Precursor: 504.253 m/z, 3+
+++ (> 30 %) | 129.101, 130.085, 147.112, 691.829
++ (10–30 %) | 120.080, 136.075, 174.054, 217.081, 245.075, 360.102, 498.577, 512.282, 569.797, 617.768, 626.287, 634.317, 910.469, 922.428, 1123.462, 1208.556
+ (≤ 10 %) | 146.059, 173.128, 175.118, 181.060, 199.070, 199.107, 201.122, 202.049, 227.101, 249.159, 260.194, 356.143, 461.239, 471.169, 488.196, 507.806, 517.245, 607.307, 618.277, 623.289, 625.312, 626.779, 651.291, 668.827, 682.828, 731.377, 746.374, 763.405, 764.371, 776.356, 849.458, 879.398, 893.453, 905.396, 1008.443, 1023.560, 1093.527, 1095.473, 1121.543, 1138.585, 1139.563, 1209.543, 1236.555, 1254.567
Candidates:
1) KDEDLFREW[Dioxidation]LK | very likely, 90%
Intensity explained: 70%
Bond coverage: 10 of 10
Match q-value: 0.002
Taxon: Homo sapiens
Neutral mass: 1509.737 Da
Order not shown by the fragments: none
Fragment assignments:
ion	m/z
y1	147.112
y2	260.194
y4	607.307
y5	763.405
y6	910.469
y7	1023.560
y7(2+)	512.282
y8	1138.585
y8(2+)	569.797
y9(2+)	634.317
y10(2+)	691.829
b4	488.196
b8(2+)	517.245
b9(2+)	626.287
b10(2+)	682.828
y1-18	129.101
y1-17	130.085
y3-17	461.239
y5-17	746.374
y6-17	893.453
y8-17	1121.543
y9-18(2+)	625.312
b2-17	227.101
b3-17	356.143
b4-17	471.169
b9-17(2+)	617.768
parent-17(3+)	498.577
internal DE-28	217.081
internal DE	245.075
internal DED	360.102
imm(F)	120.080

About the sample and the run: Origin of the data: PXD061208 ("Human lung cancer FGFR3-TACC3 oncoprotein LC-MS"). Sampled organism(s): Homo sapiens. Experimental condition: strain: A549; material: cell lysate immunoprecipitate; extract: anti-FLAG immunoprecipitation. For digestion, trypsin was used. Measured on Orbitrap Exploris 480 (HCD).